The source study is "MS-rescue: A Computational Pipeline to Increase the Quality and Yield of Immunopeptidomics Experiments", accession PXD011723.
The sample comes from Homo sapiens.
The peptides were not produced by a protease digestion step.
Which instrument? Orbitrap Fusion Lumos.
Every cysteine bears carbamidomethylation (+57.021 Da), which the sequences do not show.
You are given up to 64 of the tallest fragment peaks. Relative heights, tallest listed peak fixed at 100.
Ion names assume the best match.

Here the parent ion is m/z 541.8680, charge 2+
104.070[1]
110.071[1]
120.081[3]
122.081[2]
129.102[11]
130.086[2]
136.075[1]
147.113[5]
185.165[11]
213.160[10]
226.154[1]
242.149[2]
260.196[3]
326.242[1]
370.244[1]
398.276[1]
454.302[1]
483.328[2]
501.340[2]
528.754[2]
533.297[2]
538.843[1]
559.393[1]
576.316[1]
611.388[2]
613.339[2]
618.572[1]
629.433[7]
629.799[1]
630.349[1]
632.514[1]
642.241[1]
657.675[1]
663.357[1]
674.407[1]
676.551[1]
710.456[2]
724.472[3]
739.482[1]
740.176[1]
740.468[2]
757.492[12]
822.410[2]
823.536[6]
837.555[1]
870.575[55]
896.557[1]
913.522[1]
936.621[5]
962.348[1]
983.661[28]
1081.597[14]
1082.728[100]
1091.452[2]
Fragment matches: y(1) at 147.113 | y(2) at 260.196 | y(4) at 501.340 | y(5) at 629.433 | y(6) at 757.492 | y(7) at 870.575 | y(8) at 983.661 | b(2) at 213.160 | b(3) at 326.242 | b(4) at 454.302 | b(6) at 710.456 | b(7) at 823.536 | b(8) at 936.621 | y(1)-18 at 129.102 | y(1)-17 at 130.086 | y(4)-18 at 483.328 | y(6)-17 at 740.468 | a(2) at 185.165 | precursor at 1082.728 | internal LQ at 242.149 | internal LQK at 370.244
Call: VLLQKQILK [0.99]
Modified residues: none
Bonds covered: 8 of 8
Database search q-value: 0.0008
Precursor neutral mass: 1081.721 Da